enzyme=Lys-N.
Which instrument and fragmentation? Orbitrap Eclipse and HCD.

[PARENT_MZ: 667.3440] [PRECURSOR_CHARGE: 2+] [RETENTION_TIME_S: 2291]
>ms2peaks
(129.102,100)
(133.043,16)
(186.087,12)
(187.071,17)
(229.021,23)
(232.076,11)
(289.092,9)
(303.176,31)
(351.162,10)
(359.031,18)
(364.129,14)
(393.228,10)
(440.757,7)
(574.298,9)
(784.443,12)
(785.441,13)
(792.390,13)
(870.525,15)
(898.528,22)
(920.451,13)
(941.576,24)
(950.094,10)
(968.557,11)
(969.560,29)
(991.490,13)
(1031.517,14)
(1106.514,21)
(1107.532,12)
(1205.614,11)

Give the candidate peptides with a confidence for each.
KVDAQFGGIDQR [confident]

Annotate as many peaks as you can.
- 303.176: y2
- 792.390: y7
- 920.451: y8
- 991.490: y9
- 1031.517: b10
- 1106.514: y10

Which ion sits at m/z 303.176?
What appears at m/z 303.176 is y2, namely the last 2 residues (QR), charge 1+.

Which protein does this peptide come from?
Tyrosine--tRNA ligase, cytoplasmic (YARS1, P54577), residues 178 to 189.

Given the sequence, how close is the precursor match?
theoretical_mz=667.3466; error=-3.9 ppm.